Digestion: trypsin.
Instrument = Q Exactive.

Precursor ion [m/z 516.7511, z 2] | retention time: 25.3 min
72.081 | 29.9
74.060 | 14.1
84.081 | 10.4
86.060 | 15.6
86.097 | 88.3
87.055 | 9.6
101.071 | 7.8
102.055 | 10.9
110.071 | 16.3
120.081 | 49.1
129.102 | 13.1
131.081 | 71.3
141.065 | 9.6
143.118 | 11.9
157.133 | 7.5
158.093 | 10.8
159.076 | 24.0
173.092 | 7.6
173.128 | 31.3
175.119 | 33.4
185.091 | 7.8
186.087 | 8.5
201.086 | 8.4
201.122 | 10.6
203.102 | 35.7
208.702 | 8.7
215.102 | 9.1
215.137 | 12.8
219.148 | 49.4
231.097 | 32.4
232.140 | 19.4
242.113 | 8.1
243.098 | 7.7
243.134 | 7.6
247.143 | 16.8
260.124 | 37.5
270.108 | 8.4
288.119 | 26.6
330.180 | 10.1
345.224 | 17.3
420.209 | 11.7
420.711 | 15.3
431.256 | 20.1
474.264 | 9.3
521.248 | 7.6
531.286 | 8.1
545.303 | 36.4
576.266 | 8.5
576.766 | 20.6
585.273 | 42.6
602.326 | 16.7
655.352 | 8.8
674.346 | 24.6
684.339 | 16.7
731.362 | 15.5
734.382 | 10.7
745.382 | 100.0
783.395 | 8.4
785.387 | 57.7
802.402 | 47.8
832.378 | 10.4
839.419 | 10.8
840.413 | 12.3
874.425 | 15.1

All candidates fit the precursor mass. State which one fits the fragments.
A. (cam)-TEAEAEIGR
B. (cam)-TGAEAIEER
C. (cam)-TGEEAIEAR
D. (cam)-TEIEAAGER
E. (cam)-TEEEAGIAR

A = (cam)-TEAEAEIGR.

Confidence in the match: probable, 85%
Fragment annotation: Imm-T 74.060; Imm-L/I 86.097; Imm-E 102.055; a1 131.081; y1-NH3 158.093; b1 159.076; y1 175.119; y2 232.140; a2 260.124; b2-H2O 270.108; b2 288.119; y3 345.224; y4 474.264; y5 545.303; y6 674.346; y7 745.382; y8 874.425